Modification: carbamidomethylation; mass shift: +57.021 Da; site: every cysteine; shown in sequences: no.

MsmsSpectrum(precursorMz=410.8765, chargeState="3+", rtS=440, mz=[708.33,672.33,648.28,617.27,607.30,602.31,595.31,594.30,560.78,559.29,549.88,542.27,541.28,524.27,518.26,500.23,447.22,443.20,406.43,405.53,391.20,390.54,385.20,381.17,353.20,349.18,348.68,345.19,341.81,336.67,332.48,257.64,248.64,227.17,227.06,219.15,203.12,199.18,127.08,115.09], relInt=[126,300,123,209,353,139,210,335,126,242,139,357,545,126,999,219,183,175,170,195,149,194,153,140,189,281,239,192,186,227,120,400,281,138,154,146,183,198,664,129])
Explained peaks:
m/z 447.22: y4
m/z 518.26: y5 +A
m/z 443.20: b4
m/z 542.27: b5 +V
m/z 672.33: y6-NH3
m/z 336.67: y6-NH3++
m/z 524.27: b5-H2O
m/z 348.68: b6-NH3++
Proposed peptides:
1) FHGTVK(carb)AENGK [weak]
Neutral mass: 1229.608 Da

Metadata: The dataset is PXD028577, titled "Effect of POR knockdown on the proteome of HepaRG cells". Sample organism: Homo sapiens. Sample conditions: strain: HepaRG; material: differentiated HepaRG cells. Cleaved with trypsin. The mass spectrometer used for acquisition was 6550 iFunnel Q-TOF LC/MS.